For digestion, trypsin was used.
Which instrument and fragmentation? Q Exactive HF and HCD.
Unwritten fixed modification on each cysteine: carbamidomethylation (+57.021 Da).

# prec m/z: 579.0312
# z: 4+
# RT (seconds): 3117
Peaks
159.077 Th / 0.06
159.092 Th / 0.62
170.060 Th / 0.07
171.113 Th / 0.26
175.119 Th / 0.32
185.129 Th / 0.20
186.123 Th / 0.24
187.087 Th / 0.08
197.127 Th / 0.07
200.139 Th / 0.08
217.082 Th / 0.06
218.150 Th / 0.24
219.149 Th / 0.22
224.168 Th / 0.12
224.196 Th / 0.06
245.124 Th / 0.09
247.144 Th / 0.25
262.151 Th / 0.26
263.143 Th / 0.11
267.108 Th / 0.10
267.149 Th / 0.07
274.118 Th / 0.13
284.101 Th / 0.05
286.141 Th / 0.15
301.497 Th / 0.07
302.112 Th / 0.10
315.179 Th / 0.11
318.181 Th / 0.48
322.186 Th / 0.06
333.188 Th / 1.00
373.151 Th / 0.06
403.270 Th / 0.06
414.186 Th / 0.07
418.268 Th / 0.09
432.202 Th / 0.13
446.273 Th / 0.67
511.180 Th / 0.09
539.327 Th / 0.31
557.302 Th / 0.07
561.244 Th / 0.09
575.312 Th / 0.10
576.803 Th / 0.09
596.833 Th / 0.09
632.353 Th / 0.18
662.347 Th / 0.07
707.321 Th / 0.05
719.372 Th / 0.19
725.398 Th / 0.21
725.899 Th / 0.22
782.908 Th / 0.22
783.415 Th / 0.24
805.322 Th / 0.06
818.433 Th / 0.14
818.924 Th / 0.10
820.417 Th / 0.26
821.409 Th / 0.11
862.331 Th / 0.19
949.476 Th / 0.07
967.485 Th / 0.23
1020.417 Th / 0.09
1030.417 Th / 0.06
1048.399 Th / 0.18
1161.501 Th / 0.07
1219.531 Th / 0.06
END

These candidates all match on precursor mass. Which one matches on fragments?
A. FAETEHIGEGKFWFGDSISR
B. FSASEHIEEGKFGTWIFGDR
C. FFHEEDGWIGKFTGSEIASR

C; FFHEEDGWIGKFTGSEIASR.

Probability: 0.99
Peak labels: 175.119 (y1+), 262.151 (y2+), 333.188 (y3+), 446.273 (y4+), 575.312 (y5+), 662.347 (y6+), 719.372 (y7+), 820.417 (y8+), 967.485 (y9+), 576.803 (y11++), 432.202 (b3+), 561.244 (b4+), 805.322 (b6+), 862.331 (b7+), 1161.501 (b9+), 245.124 (y2-NH3+), 315.179 (y3-H2O+), 557.302 (y5-H2O+), 949.476 (y9-H2O+), 1030.417 (b8-H2O+), 267.149 (a2+), 159.077 (int TG), 171.113 (int IG), 185.129 (int IA), 186.123 (int GK), 217.082 (int SE), 267.108 (int HE), 511.180 (int HEED), 159.092 (imm. W)